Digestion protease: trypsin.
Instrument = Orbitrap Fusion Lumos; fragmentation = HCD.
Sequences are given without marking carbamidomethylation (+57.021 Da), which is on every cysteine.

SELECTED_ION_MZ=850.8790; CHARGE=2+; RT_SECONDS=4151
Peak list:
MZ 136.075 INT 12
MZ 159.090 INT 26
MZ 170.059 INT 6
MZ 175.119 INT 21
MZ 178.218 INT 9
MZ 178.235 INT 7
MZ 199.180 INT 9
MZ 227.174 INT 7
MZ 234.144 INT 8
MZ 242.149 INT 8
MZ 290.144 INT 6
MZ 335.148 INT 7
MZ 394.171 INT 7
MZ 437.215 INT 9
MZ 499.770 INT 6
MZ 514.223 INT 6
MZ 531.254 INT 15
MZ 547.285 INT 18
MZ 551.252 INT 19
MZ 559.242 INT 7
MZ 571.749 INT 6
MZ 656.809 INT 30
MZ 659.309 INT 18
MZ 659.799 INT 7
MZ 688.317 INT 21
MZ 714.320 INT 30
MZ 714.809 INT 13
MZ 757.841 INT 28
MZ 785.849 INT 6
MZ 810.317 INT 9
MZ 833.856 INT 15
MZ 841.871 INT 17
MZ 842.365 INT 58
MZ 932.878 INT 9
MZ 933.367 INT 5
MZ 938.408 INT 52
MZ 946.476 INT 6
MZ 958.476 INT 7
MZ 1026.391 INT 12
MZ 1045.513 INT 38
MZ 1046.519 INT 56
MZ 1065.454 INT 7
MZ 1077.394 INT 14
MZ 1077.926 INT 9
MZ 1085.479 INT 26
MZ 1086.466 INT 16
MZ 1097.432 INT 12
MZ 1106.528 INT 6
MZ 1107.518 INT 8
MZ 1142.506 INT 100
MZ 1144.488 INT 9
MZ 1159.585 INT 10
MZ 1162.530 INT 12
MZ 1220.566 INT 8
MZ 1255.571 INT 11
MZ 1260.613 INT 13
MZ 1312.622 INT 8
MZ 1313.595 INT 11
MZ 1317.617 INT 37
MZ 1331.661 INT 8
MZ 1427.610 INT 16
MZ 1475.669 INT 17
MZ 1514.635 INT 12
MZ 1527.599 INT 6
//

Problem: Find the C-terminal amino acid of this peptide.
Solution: Residue: arginine (R).

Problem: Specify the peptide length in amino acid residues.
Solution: Residues: 14.

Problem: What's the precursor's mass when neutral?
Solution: It comes to 1699.743 Da, via (m/z − 1.00728) × 2.

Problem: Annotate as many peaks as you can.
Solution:
| m/z | ion |
|---|---|
| 175.119 | y1 |
| 290.144 | y2 |
| 437.215 | y3 |
| 551.252 | y4 |
| 688.317 | y5 |
| 938.408 | y7 |
| 1085.479 | y8 |
| 1142.506 | y9 |
| 571.749 | y9²⁺ |
| 1255.571 | y10 |
| 1312.622 | y11 |
| 656.809 | y11²⁺ |
| 1427.610 | y12 |
| 714.320 | y12²⁺ |
| 757.841 | y13²⁺ |
| 559.242 | b5 |
| 531.254 | a5 |
| 841.871 | precursor-H2O²⁺ |
| 842.365 | precursor-NH3²⁺ |
| 136.075 | Imm-Y |
| 159.090 | Imm-W |

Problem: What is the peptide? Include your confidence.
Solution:
  WSDGLGFSYHNFDR (99%)

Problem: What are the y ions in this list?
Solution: y1, y2, y3, y4, y5, y7, y8, y9, y10, y11, y12 and y13.

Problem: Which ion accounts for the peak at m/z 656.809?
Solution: m/z 656.809 is assigned as y11²⁺, that is, the last 11 residues (GLGFSYHNFDR), charge 2+.